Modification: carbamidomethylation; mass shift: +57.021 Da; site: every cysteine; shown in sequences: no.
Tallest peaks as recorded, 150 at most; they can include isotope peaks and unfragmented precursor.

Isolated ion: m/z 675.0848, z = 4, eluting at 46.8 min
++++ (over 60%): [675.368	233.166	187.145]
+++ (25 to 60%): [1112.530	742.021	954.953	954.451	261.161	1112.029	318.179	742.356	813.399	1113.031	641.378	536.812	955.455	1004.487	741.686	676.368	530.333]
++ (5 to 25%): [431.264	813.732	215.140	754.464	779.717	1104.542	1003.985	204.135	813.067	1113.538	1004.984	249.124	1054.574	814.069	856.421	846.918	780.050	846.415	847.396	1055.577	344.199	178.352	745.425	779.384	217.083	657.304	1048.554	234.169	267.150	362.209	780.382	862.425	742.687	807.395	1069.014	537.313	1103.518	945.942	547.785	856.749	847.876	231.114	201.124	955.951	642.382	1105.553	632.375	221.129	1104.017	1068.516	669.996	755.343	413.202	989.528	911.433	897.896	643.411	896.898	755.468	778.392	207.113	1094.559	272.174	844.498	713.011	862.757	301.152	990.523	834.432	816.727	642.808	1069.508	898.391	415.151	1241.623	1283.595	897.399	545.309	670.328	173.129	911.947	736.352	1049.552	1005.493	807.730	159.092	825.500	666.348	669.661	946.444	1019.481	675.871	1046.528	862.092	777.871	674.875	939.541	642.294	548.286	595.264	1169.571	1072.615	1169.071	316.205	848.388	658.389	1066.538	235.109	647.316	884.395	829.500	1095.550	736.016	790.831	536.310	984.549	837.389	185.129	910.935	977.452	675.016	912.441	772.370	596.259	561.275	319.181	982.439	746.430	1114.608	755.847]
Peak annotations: 204.135 [y2], 318.179 [y3], 431.264 [y4], 530.333 [y5], 643.411 [y6], 829.500 [y7], 989.528 [y8], 1104.542 [y9], 1241.623 [y10], 777.871 [y13++], 846.415 [y14++], 910.935 [y15++], 954.451 [y16++], 1003.985 [y17++], 669.661 [y17+++], 1068.516 [y18++], 1112.029 [y19++], 741.686 [y19+++], 779.384 [y20+++], 813.067 [y21+++], 862.092 [y22+++], 261.161 [b2], 362.209 [b3], 301.152 [y3-NH3], 945.942 [y16-NH3++], 1103.518 [y19-NH3++], 344.199 [b3-H2O], 233.166 [a2], 173.129 [internal-LS-CO], 187.145 [internal-TL-CO], 201.124 [internal-LS], 215.140 [internal-TL], 217.083 [internal-SE], 221.129 [internal-FT-CO], 231.114 [internal-FT-H2O], 249.124 [internal-FT], 159.092 [immonium W], 234.169 [a2 isotope], 319.181 [y3 isotope], 669.996 [y17+++ isotope], 670.328 [y17+++ 2nd isotope], 742.021 [y19+++ isotope], 742.356 [y19+++ 2nd isotope], 742.687 [y19+++ 3rd isotope], 779.717 [y20+++ isotope], 780.050 [y20+++ 2nd isotope], 780.382 [y20+++ 3rd isotope], 813.399 [y21+++ isotope], 813.732 [y21+++ 2nd isotope], 814.069 [y21+++ 3rd isotope], 846.918 [y14++ isotope], 862.425 [y22+++ isotope], 862.757 [y22+++ 2nd isotope], 911.433 [y15++ isotope], 946.444 [y16-NH3++ isotope], 954.953 [y16++ isotope], 955.455 [y16++ 2nd isotope], 955.951 [y16++ 3rd isotope], 990.523 [y8 isotope], 1004.487 [y17++ isotope], 1004.984 [y17++ 2nd isotope], 1005.493 [y17++ 3rd isotope], 1069.014 [y18++ isotope], 1069.508 [y18++ 2nd isotope], 1104.017 [y19-NH3++ isotope], 1105.553 [y9 isotope], 1112.530 [y19++ isotope], 1113.031 [y19++ 2nd isotope], 1113.538 [y19++ 3rd isotope]
Rank 1: IFTLSEVSEHNQAHDCWIVINGK
Confidence: 0.99
Modified residues: only the fixed ones | Theoretical neutral mass: 2696.3017 Da | Intensity explained: 61% | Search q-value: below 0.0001 | Measured neutral mass: 2696.310 Da
Apparently also in the isolation window: FFDNAIGVNVPR/2 at m/z 674.86, with 272.174 [y2], 641.378 [y6], 754.464 [y7], 825.500 [y8], 939.541 [y9], 1054.574 [y10]

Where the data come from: The sample analysed here came from Arabidopsis thaliana. Conditions of this sample: material: whole seedlings; time: 11 days old. The sample was digested using trypsin. The peptide ions were fragmented by HCD; the mass spectrometer was Orbitrap Fusion Lumos.